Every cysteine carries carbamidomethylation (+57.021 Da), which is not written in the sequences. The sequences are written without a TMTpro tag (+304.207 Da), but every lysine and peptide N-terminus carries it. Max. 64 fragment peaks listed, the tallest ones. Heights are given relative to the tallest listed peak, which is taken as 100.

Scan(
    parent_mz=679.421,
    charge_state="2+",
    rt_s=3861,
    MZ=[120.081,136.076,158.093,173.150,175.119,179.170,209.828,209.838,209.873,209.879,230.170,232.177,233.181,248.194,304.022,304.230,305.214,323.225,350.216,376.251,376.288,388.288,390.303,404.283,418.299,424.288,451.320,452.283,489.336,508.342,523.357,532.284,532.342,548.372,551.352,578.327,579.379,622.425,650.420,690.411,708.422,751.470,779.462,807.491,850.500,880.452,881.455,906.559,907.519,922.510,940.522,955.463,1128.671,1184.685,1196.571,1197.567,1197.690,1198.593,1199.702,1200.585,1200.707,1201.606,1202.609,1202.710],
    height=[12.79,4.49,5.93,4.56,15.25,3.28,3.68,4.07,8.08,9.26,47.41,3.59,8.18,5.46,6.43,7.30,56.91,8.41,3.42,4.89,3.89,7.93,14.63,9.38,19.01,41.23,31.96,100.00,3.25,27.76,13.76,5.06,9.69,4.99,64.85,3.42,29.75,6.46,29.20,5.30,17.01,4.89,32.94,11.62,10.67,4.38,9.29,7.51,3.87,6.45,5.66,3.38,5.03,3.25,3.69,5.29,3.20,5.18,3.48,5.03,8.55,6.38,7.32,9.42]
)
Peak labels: 451.320 = y1+ +K, 508.342 = y2+ +G, 579.379 = y3+ +A, 708.422 = y4+ +E, 807.491 = y5+ +V, 906.559 = y6+ +V, 452.283 = b1+ +F, 551.352 = b2+ +V, 650.420 = b3+ +V, 779.462 = b4+ +E, 850.500 = b5+ +A, 907.519 = b6+ +G, 690.411 = y4-H2O+, 424.288 = a1+, 523.357 = a2+, 622.425 = a3+, 751.470 = a4+, 120.081 = immonium F, 305.214 = cleaved tag
Best candidate: FVVEAGK, firm
Mods: only the fixed ones
Molecular formula: C51[13C]14H106N10[15N]4O16
Calculated monoisotopic mass: 1356.8262 Da
Share of listed intensity explained: 61%
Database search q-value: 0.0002
Precursor neutral mass: 1356.827 Da
Residues the ladder does not order: none

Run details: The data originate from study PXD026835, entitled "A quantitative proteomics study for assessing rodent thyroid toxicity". Source species: Rattus norvegicus. Male Wistar rats were fed the direct thyroid toxicant propylthiouracil or the indirect toxicant phenytoin at two doses for 2 or 4 weeks, or 4 weeks plus 2 weeks recovery, with vehicle-diet controls, to study thyroid toxicity by multi-omics. Liver and thyroid proteomes were measured in TMTpro 16-plex mixes, each combining treatment groups, controls and a pooled reference. The runs here are the two fractions of one liver TMT mix. The digest was prepared with trypsin. Spectra were acquired by HCD fragmentation; the instrument was Q Exactive HF.